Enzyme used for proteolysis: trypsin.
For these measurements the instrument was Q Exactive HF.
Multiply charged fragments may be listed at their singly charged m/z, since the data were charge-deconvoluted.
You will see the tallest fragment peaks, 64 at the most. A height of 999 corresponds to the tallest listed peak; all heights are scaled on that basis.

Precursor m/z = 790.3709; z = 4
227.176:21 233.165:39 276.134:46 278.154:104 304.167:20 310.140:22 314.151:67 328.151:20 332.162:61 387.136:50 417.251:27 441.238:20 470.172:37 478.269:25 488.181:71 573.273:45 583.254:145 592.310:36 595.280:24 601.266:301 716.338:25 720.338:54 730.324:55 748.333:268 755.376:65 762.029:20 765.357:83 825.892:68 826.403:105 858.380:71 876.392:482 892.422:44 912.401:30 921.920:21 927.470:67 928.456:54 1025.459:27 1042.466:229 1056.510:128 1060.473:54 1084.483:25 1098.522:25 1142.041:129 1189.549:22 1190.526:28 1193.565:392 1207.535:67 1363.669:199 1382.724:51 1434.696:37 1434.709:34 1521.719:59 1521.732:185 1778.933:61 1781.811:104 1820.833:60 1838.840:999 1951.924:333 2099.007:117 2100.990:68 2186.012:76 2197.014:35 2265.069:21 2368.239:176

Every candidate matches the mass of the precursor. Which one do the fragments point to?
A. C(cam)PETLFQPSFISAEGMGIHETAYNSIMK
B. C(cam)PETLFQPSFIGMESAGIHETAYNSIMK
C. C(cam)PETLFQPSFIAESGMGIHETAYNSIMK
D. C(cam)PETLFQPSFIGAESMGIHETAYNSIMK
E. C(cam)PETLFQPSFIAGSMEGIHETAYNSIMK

Option B: C(cam)PETLFQPSFIGMESAGIHETAYNSIMK. Ion types: b and y; matched: 21 for A, 25 for B, 21 for C, 22 for D and 21 for E.

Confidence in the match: 98%
Peak labels: y_2 (278.154), y_4 (478.269), y_5 (592.310), y_6 (755.376), y_7 (826.403), y_8 (927.470), y_9 (1056.510), y_10 (1193.565), y_12 (1363.669), y_13 (1434.709), y_14 (1521.732), y_15^2+ (825.892), y_16 (1781.811), y_17 (1838.840), y_18 (1951.924), y_19 (2099.007), y_20 (2186.012), y_21^2+ (1142.041), b_3 (387.136), b_4 (488.181), b_5 (601.266), b_6 (748.333), b_7 (876.392), b_9 (1060.473), b_10 (1207.535), y_17-H2O (1820.833), y_21-H2O (2265.069), b_4-H2O (470.172), b_5-H2O (583.254), b_6-H2O (730.324), b_7-H2O (858.380), b_9-H2O (1042.466), b_10-H2O (1189.549), b_10-NH3 (1190.526), a_5 (573.273), a_6 (720.338), internal FQ (276.134), internal PET-H2O (310.140), internal PSF-H2O (314.151), internal PET (328.151), internal PSF (332.162), internal PETL (441.238)